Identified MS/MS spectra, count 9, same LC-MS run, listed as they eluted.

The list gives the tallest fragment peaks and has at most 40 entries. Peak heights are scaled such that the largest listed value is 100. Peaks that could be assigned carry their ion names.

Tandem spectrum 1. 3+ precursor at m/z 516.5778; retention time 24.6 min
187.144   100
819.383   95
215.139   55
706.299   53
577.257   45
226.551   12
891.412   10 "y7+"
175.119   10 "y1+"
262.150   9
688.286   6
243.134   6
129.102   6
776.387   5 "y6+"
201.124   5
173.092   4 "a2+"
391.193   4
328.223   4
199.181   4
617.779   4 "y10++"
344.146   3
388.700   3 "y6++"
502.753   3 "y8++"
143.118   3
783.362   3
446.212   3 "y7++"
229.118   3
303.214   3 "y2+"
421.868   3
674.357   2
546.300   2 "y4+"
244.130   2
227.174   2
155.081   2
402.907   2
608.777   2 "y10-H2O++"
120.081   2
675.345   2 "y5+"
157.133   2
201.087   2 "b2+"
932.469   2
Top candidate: EALDDIDTENEKR
Conf.: 90%
Further peaks fit a co-eluting peptide: TLLEGEESR (2+, m/z 517.26): b2+ at 215.139, y2+ at 262.150, b3+ at 328.223, y3+ at 391.193, y5+ at 577.257, y6+ at 706.299, y7+ at 819.383, y8+ at 932.469

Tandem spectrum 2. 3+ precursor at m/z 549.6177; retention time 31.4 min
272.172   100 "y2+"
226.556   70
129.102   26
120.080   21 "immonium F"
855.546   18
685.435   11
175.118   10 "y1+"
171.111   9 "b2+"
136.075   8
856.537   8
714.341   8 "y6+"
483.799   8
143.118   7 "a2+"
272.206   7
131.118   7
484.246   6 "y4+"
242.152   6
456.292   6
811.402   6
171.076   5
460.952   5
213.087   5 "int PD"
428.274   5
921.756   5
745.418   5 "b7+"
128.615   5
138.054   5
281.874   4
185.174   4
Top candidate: VAVKEAFSTTEPDPR
Conf.: 90%

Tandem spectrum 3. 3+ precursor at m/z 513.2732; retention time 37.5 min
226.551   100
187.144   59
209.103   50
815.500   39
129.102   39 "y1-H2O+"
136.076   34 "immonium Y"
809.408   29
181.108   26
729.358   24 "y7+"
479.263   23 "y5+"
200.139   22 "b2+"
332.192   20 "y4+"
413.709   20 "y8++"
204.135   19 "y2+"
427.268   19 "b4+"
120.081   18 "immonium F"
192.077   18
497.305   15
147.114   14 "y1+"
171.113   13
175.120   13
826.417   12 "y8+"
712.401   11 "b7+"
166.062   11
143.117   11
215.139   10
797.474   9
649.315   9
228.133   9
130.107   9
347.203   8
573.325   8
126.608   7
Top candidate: AKQVIGDPSYFGAGK
Conf.: 99%

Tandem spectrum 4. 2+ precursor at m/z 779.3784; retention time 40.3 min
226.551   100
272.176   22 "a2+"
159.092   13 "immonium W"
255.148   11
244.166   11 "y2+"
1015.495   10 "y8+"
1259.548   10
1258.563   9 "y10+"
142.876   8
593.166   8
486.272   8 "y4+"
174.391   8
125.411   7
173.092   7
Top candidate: WLDQC(+57.02)QIQQNPK
Conf.: 90%

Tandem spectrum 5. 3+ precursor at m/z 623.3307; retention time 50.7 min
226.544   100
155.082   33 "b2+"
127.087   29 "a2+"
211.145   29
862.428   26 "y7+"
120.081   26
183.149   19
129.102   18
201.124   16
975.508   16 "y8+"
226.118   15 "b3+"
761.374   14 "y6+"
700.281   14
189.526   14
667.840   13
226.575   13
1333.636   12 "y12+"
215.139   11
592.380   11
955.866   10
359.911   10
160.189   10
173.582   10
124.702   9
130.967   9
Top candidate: GPAPLVSEAALTAEEKER
Conf.: 90%

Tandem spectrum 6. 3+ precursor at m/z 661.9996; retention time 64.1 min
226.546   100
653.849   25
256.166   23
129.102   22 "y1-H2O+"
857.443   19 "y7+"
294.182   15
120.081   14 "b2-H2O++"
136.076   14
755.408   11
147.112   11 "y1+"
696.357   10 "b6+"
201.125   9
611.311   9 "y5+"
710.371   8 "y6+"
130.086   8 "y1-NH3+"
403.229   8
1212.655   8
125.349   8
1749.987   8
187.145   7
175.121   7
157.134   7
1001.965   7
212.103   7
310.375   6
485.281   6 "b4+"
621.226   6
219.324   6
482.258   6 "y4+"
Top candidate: KQLDPNMTAQFVEFSTK
Conf.: 90%

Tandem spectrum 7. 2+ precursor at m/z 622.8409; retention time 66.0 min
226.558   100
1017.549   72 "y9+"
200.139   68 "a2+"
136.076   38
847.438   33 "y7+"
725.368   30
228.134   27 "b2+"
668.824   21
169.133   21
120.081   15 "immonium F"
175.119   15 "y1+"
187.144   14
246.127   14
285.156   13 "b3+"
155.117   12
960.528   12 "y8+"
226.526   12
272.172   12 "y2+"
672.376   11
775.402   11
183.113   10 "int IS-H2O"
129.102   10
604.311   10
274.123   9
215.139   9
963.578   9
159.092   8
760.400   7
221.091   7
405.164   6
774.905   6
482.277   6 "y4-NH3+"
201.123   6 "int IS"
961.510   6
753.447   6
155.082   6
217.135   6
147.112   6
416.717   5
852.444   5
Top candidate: NIGISNFNIPR
Conf.: 99%

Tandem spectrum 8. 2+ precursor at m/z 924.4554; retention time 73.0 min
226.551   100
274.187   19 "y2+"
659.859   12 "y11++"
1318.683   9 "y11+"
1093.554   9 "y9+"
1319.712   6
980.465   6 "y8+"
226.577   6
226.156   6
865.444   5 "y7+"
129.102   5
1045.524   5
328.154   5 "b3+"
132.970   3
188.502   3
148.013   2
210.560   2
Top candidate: (+42.01)-ADVSDPKIDEAYLDVR
Conf.: 90%

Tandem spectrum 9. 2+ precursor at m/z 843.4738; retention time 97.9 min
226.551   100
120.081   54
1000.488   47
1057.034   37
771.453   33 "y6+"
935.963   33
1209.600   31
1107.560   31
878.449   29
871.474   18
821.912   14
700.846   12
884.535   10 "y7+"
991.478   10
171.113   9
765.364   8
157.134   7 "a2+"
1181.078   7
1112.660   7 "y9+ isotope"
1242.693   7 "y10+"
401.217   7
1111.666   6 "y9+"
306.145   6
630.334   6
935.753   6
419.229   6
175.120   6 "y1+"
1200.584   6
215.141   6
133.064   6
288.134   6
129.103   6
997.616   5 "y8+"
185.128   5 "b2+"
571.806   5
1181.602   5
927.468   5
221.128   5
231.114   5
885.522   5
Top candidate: AISTAMNLIPIVWTR
Conf.: 90%

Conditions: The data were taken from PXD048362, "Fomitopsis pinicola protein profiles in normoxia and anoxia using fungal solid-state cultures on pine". Derived from Fomitopsis pinicola. Digestion of the proteins employed trypsin. Measurements were performed with Orbitrap Exploris 480 as the instrument.